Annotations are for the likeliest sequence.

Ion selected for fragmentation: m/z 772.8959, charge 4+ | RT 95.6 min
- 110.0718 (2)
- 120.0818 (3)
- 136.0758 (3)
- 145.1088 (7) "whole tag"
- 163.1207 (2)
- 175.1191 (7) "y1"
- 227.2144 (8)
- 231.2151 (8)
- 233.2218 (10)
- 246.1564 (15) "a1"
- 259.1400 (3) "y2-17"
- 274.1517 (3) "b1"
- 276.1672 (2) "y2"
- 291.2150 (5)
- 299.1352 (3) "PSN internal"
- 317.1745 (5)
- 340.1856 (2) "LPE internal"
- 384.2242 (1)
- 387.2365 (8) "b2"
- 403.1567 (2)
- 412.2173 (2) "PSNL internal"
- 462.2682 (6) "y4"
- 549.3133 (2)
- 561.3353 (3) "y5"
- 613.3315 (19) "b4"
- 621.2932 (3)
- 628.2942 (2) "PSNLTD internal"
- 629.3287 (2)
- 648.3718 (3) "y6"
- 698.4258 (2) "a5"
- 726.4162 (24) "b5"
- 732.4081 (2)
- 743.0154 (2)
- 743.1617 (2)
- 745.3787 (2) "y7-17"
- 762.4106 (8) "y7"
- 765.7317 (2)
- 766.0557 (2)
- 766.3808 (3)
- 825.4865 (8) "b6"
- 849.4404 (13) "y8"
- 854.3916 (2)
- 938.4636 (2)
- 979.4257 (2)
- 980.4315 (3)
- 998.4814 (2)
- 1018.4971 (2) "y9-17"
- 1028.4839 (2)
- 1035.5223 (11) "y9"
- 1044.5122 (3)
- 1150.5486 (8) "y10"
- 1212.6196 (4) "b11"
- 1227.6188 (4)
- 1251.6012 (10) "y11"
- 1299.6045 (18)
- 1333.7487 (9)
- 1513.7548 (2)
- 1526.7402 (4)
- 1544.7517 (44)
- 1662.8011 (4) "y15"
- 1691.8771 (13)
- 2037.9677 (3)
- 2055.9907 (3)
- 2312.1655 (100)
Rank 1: [iTRAQ4plex]-ELPELVGGSADLTPSNLTDWSNSVSVTR
Assignment confidence: near certain
Mods: an iTRAQ 4-plex tag on the N-terminus
Molecular formula: C130[13C]3H214N35[15N]O48
Mass error: +2.0 ppm
Explained intensity: 39%
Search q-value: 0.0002
Order not fixed by the main ion series: P3-E4, G7-D11, L12-T13, P14-L17, S25-V26

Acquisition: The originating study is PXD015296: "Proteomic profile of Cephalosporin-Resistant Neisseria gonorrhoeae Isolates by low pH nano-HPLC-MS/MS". Sample origin: Neisseria gonorrhoeae. Experimental condition: material: cells; medium: GC agar; time: 20 h growth; extract: whole-cell lysate, tryptic peptides; itraq channels: reference strain ATCC 49226 (114) and three cephalosporin-resistant clinical isolates (115, 116, 117). Proteins were proteolysed with trypsin. Instrument for these spectra: Q Exactive.